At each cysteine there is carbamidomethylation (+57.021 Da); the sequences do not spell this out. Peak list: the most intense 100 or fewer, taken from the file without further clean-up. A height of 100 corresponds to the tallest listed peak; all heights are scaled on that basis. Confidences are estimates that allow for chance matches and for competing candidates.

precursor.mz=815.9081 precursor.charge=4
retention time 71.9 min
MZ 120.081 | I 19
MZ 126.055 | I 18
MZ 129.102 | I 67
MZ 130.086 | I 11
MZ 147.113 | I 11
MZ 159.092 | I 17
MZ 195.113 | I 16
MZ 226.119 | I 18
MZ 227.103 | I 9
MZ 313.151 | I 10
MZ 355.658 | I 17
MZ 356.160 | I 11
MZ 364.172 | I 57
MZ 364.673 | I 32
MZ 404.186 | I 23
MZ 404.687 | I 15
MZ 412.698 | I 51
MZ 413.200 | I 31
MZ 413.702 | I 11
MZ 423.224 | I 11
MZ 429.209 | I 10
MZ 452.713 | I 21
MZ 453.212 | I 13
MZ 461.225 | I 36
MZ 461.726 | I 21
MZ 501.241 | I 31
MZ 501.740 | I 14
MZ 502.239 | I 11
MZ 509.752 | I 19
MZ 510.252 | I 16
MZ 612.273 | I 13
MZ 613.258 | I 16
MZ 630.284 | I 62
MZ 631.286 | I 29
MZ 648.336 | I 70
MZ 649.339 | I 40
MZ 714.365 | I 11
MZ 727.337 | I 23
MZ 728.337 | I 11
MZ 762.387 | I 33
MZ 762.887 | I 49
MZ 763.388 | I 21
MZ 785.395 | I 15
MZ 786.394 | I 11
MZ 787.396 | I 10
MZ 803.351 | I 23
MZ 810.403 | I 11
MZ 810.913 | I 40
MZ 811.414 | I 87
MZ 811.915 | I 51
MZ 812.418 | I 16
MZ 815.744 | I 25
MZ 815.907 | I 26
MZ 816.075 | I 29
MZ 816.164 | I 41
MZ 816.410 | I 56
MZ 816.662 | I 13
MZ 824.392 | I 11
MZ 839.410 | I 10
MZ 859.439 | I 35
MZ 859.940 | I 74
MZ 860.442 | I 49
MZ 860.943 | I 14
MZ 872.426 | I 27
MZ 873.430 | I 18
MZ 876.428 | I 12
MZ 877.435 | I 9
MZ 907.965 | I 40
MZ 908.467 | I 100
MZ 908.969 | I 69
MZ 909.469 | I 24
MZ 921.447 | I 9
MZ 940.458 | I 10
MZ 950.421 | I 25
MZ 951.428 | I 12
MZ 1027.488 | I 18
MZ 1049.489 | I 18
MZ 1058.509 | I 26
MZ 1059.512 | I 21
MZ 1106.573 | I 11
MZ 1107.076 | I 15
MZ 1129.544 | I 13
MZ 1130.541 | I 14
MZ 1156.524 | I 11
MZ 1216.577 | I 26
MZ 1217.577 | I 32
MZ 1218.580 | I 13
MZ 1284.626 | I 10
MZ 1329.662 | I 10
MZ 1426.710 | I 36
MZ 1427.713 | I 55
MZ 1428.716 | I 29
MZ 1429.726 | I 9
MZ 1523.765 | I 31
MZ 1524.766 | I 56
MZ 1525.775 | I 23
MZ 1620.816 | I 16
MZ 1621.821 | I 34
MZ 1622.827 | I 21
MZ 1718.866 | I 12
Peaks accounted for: 147.11 y1 +K | 839.41 y8 | 940.46 y9 +T | 1027.49 y10 +S | 1156.52 y11 +E | 1284.63 y12 +K | 1106.57 y20(2+) | 1523.77 y27(2+) | 762.39 y27(4+) | 803.35 b7 | 950.42 b8 +F | 1049.49 b9 +V | 129.10 y1-18 | 130.09 y1-17 | 811.41 parent-18(4+) | 815.91 parent(4+) | 120.08 immonium F | 816.16 parent(4+) iso1 | 816.41 parent(4+) iso2 | 816.66 parent(4+) iso3 | 951.43 b8 iso1 | 1107.08 y20(2+) iso1
First choice: DVRDTTDFVTTEKQNLIKESTSSTTSQTK, 90%
Chemical formula: C135H226N38O55
Calculated monoisotopic mass: 3259.6056 Da
Precursor mass error: -0.7 ppm
Share of listed intensity explained: 22%
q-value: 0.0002
From protein: Titin isoform X1 (LOC113495447, A0A7E5VNR1)
Location: 741-769
Neutral mass: 3259.603 Da

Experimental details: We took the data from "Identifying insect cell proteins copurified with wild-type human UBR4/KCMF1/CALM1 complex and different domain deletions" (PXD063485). The material is from Trichoplusia ni. Recorded for this sample: strain: High Five cells; material: purified recombinant human UBR4/KCMF1/CALM1 complex with copurified insect proteins; extract: HisTrap affinity and size-exclusion purification. Proteins were subjected to digestion with Asp-N. The measurements used Orbitrap Exploris 480 as the mass spectrometer and HCD for fragmentation.